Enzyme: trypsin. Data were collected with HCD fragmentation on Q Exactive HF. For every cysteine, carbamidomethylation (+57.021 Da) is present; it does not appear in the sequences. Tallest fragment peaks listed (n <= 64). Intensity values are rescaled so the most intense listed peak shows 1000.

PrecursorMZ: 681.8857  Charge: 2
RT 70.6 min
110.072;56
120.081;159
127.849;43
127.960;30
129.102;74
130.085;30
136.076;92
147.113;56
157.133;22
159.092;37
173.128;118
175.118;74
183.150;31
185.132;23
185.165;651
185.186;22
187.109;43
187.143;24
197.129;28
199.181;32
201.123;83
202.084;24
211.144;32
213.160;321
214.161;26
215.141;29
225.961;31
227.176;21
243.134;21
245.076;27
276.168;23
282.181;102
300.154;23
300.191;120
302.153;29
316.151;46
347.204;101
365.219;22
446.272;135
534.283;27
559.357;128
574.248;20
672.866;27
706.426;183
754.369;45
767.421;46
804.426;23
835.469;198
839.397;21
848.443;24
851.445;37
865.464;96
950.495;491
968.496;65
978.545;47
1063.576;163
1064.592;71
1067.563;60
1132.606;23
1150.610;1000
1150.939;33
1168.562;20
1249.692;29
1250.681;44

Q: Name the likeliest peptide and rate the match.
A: LVSLDEFLVATR (confidence 0.99)

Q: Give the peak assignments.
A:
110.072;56 [?]
120.081;159 [imm. F]
127.849;43 [?]
127.960;30 [?]
129.102;74 [?]
130.085;30 [?]
136.076;92 [?]
147.113;56 [?]
157.133;22 [?]
159.092;37 [?]
173.128;118 [int. SL-CO]
175.118;74 [y1]
183.150;31 [?]
185.132;23 [?]
185.165;651 [a2]
185.186;22 [?]
187.109;43 [int. VS]
187.143;24 [?]
197.129;28 [?]
199.181;32 [?]
201.123;83 [int. SL]
202.084;24 [?]
211.144;32 [?]
213.160;321 [b2]
214.161;26 [b2 M+1]
215.141;29 [?]
225.961;31 [?]
227.176;21 [?]
243.134;21 [?]
245.076;27 [int. DE]
276.168;23 [y2]
282.181;102 [b3-H2O]
300.154;23 [?]
300.191;120 [b3]
302.153;29 [?]
316.151;46 [int. SLD]
347.204;101 [y3]
365.219;22 [?]
446.272;135 [y4]
534.283;27 [?]
559.357;128 [y5]
574.248;20 [?]
672.866;27 [?]
706.426;183 [y6]
754.369;45 [?]
767.421;46 [?]
804.426;23 [b7]
835.469;198 [y7]
839.397;21 [?]
848.443;24 [?]
851.445;37 [?]
865.464;96 [?]
950.495;491 [y8]
968.496;65 [?]
978.545;47 [?]
1063.576;163 [y9]
1064.592;71 [?]
1067.563;60 [?]
1132.606;23 [y10-H2O]
1150.610;1000 [y10]
1150.939;33 [?]
1168.562;20 [?]
1249.692;29 [y11]
1250.681;44 [?]